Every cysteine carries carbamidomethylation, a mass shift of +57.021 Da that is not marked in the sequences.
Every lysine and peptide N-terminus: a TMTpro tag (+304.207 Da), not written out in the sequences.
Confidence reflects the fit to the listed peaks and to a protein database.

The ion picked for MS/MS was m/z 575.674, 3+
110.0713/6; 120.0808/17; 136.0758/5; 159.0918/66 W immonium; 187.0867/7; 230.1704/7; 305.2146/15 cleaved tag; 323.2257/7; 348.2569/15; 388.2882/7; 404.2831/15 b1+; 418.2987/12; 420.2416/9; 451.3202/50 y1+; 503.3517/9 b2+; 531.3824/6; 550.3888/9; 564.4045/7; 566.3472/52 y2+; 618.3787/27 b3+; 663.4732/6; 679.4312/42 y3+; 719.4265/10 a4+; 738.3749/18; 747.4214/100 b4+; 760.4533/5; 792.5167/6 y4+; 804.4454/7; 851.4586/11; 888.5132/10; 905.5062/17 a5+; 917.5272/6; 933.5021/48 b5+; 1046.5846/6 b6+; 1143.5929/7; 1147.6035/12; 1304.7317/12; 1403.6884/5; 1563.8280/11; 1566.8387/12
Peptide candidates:
1. VVDEWLLDK - 0.99
PTMs: only the fixed ones | Calculated mass: 1724.0006 Da | Intensity explained: 66% | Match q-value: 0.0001 | Order not shown by the fragments: none

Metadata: Source organism: Rattus norvegicus. The sample was digested using trypsin. Which instrument? Q Exactive HF.